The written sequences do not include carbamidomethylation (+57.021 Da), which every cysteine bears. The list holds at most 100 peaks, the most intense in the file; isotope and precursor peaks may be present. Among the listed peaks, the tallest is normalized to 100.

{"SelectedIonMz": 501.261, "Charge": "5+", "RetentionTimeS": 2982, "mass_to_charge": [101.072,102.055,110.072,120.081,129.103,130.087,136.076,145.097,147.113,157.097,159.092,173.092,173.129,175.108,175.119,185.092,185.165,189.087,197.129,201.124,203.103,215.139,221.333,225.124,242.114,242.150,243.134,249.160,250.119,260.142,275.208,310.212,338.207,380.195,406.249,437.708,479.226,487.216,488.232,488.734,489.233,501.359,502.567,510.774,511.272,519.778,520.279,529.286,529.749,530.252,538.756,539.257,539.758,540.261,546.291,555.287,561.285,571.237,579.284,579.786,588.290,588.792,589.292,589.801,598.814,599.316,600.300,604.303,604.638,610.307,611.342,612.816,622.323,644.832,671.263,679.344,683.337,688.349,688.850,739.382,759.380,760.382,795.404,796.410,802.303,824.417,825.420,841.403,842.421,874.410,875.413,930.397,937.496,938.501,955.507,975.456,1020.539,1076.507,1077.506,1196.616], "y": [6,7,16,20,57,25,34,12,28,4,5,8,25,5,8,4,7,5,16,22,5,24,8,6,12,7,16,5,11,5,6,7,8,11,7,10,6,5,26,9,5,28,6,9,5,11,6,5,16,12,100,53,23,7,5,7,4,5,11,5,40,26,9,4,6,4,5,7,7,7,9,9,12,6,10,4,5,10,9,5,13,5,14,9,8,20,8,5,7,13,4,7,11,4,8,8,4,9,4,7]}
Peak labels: 101.07 [immonium Q], 102.06 [a1+], 110.07 [immonium H], 129.10 [y1-H2O+], 130.09 [y1-NH3+], 145.10 [internal-TA-CO], 147.11 [y1+], 173.09 [internal-TA], 173.13 [internal-SL-CO], 175.11 [internal-TT-CO], 185.09 [internal-TT-H2O], 201.12 [internal-SL], 203.10 [internal-TT], 215.14 [a2+], 225.12 [b2-H2O+], 242.15 [internal-IQ], 243.13 [b2+], 260.14 [internal-MK], 275.21 [y2+], 338.21 [b3-H2O+], 380.20 [y6++], 406.25 [y3+], 437.71 [y7++], 479.23 [y8-H2O++], 487.22 [internal-QKDD], 488.23 [y8++], 488.73 [y8++ isotope], 489.23 [y8++ 2nd isotope], 519.78 [b9-H2O++], 520.28 [b9-H2O++ isotope], 529.75 [y9-H2O++], 530.25 [y9-H2O++ isotope], 538.76 [y9++], 539.26 [y9++ isotope], 539.76 [y9++ 2nd isotope], 540.26 [y9++ 3rd isotope], 579.28 [y10-H2O++], 579.79 [y10-H2O++ isotope], 588.29 [y10++], 588.79 [y10++ isotope], 589.29 [y10++ 2nd isotope], 598.81 [b11-H2O++], 599.32 [b11-H2O++ isotope], 622.32 [y5+], 644.83 [y11++], 679.34 [y12-H2O++], 688.35 [y12++], 688.85 [y12++ isotope], 759.38 [y6+], 760.38 [y6+ isotope], 824.42 [b7-H2O+], 825.42 [b7-H2O+ isotope], 842.42 [b7+], 874.41 [y7+], 875.41 [y7+ isotope], 937.50 [b8-H2O+], 938.50 [b8-H2O+ isotope], 955.51 [b8+], 975.46 [y8+], 1076.51 [y9+], 1077.51 [y9+ isotope], 1196.62 [b11-H2O+]
Best candidate: ELIQKDDITASLVTTDHSEMKK
Confidence: firm
Theoretical neutral mass: 2501.2683 Da
Bonds covered: 14 of 21
Protein: Tyrosine-protein phosphatase non-receptor type 23 (PTPN23, Q9H3S7)

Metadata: Sample species: Homo sapiens. Sample details: material: bladder tissue; method: LC-MS/MS, Q Exactive HF. Proteolysis: trypsin. Fragmentation mode: HCD.